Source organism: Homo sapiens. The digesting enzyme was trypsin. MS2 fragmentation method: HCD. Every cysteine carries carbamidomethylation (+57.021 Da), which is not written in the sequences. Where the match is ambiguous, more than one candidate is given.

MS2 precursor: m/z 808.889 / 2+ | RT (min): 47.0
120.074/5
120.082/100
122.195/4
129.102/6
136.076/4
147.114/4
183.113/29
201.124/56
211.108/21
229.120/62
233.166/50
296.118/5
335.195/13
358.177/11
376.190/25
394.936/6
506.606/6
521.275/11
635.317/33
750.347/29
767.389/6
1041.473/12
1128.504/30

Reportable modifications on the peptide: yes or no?
Yes, this peptide has deamidation on N9.

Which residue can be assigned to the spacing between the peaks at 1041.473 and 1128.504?
The difference is 87.031, which corresponds to serine (S), residue mass 87.032.

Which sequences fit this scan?
EVFISGSFN[Deamidated]NWSTK
Estimated confidence: good

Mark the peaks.
147.114 → y1 +K
335.195 → y3 +ST
521.275 → y4 +W
635.317 → y5 +N
750.347 → y6 +N[Deamidated]
1041.473 → y9 +GSF
1128.504 → y10 +S
229.120 → b2 +EV
376.190 → b3 +F
129.102 → y1-18
211.108 → b2-18
358.177 → b3-18
201.124 → a2
120.082 → Imm-F

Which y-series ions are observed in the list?
y1, y3, y4, y5, y6, y9 and y10.

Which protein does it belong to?
5'-AMP-activated protein kinase subunit beta-2 (PRKAB2, O43741), residues 89 to 102.

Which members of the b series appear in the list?
b2 and b3.